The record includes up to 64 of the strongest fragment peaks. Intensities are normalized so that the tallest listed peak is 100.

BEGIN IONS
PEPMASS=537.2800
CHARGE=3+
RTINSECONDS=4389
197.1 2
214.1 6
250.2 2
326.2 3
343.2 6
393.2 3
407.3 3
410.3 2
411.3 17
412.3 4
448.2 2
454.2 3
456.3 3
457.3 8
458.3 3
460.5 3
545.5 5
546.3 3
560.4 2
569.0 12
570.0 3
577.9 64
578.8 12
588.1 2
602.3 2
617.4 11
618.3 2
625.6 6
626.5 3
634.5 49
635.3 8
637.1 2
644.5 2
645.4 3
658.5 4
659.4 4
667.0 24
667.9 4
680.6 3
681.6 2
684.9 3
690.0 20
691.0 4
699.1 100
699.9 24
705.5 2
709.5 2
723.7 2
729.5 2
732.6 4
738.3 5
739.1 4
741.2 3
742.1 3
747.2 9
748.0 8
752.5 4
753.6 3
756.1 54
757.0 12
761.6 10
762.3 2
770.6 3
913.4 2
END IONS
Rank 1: VNEILQHMM(+15.99)TLHK
How sure: high
Runners-up: VNEILQHM(+15.99)MTLHK (very low)
Same sequence; the site is what is uncertain.
Precursor error: +4.1 ppm | Precursor neutral mass: 1608.818 Da | Residues whose order the peaks leave open: L5-Q6, H7-M8, M9-K13
Fragment matches (top candidate): 214.1 b2 | 343.2 b3 | 456.3 b4 | 457.3 y7++ | 577.9 y9++ | 634.5 y10++ | 645.4 y5 | 690.0 y11-H2O++ | 699.1 y11++ | 747.2 y12-H2O++ or y12-NH3++ | 756.1 y12++ | 913.4 y7

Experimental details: Sample conditions: organism: Bdellovibrio bacteriovorus; material: cells; extract: sucrose gradient top fraction (soluble cytosolic proteins); method: LTQ Orbitrap Velos, CID, 120 min stepped gradient. The digesting enzyme was trypsin. Fragment ions were generated by CID. Fragment m/z values are accurate only to about 0.5.